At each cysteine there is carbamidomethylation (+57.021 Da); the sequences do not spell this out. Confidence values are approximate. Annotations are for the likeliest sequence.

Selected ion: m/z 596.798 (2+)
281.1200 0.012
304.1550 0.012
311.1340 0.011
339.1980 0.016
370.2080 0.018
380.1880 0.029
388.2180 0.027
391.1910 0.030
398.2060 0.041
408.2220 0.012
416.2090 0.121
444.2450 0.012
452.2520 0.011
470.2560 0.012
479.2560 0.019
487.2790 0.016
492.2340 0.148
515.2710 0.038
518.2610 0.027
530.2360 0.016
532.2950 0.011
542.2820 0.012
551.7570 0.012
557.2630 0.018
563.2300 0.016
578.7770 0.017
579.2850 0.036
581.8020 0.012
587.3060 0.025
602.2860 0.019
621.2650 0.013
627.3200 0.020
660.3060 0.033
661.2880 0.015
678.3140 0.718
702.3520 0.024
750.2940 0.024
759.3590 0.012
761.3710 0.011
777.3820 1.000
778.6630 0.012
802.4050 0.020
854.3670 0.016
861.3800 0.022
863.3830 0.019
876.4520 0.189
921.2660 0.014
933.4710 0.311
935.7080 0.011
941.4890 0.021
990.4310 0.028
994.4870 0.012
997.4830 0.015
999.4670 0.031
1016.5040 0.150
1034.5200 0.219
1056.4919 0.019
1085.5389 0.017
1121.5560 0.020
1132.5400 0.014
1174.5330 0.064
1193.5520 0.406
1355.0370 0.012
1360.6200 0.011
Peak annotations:
mz,ion
304.1550,y2
391.1910,y3
492.2340,y4
678.3140,y5
777.3820,y6
876.4520,y7
933.4710,y8
1034.5200,y9
1121.5560,y10
416.2090,b5
802.4050,b8
660.3060,y5-H2O
661.2880,y5-NH3
380.1880,y6-H2O++
1016.5040,y9-H2O
398.2060,b5-H2O
388.2180,a5
Peptide matches:
#1 ASTGVVWTSER - near certain, 99%
PTMs: none; Chemical formula: C51H81N15O18; Theoretical neutral mass: 1191.5884 Da; Protein: Aminotransferase class I/classII large domain-containing protein (PDIGIT_LOCUS3809, A0A9W4U8H5); Residues whose order the peaks leave open: E10-R11
Probable second peptide in the scan: HGYLAFDGEGK, 2+, precursor 597.28. Ions: b8 861.3800, b9 990.4310, y9 999.4670, y10 1056.4919

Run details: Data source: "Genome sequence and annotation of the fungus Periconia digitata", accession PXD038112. The sample under study is from Periconia digitata. Proteins were proteolysed with trypsin. Instrument used: timsTOF Pro.